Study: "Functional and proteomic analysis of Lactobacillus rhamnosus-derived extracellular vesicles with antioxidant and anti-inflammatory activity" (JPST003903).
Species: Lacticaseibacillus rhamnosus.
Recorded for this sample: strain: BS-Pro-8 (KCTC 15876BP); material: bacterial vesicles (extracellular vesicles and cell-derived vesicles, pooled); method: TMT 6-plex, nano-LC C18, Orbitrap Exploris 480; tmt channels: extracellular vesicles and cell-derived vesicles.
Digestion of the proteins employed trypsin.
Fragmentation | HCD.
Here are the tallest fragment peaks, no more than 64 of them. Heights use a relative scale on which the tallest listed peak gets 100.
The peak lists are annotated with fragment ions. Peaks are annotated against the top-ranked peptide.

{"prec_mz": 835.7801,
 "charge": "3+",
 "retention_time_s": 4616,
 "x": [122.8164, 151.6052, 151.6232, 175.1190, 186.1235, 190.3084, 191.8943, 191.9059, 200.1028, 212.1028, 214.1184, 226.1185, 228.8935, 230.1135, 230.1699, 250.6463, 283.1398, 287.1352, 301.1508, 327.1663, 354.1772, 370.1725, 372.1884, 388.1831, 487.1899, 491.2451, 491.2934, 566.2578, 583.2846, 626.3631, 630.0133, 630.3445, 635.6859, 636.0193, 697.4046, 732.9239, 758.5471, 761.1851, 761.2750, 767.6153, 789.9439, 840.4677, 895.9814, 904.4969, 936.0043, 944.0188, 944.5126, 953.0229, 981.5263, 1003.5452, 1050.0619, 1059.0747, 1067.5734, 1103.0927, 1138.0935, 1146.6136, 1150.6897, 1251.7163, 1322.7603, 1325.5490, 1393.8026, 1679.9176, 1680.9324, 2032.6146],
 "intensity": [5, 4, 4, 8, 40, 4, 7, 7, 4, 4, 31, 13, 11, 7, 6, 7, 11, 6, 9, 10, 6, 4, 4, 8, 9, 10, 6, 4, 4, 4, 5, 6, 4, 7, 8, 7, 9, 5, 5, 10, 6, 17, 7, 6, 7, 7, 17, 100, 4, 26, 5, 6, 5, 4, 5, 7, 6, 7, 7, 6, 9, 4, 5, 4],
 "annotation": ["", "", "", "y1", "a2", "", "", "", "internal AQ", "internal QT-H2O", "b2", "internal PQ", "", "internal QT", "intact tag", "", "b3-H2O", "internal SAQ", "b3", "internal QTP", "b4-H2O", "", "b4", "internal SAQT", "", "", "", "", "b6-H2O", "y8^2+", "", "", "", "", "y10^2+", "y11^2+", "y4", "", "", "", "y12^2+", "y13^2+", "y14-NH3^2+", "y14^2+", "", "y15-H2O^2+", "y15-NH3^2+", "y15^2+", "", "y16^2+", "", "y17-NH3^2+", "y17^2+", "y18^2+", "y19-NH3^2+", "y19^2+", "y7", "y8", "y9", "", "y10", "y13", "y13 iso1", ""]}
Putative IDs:
#1 NVSAQTPQTNAAATNYDILK[+229.1629]R (0.99)
PTMs: a TMT 6/10/11-plex tag on K20
Theoretical neutral mass: 2504.3186 Da
Backbone bonds with an ion: 15 of 20
Protein's organism: Lacticaseibacillus rhamnosus
Order not fixed by the main ion series: N1-V2, N15-D17, I18-K20